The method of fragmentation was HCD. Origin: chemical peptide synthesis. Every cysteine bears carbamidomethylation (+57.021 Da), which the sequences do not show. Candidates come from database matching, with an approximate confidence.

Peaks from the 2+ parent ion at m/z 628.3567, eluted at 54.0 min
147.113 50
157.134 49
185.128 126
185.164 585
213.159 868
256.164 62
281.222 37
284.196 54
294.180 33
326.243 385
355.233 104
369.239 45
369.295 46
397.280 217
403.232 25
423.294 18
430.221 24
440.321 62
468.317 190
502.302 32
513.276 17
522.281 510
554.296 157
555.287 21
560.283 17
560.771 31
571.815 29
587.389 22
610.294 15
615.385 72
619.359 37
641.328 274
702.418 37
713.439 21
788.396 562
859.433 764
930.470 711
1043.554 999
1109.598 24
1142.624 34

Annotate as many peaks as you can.
147.113 y_1; 294.180 y_2; 554.296 y_4; 641.328 y_5; 788.396 y_6; 859.433 y_7; 430.221 y_7^2+; 930.470 y_8; 1043.554 y_9; 522.281 y_9^2+; 1142.624 y_10; 571.815 y_10^2+; 213.159 b_2; 326.243 b_3; 397.280 b_4; 468.317 b_5; 615.385 b_6; 702.418 b_7; 1109.598 b_10; 513.276 y_9-H2O^2+; 185.164 a_2; 440.321 a_5; 587.389 a_6; 157.134 internal LA-CO; 185.128 internal LA; 256.164 internal LAA; 284.196 internal VLA; 355.233 internal VLAA; 403.232 internal LAAF

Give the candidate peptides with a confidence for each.
LVLAAFSPYFK, confident

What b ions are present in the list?
b2, b3, b4, b5, b6, b7 and b10.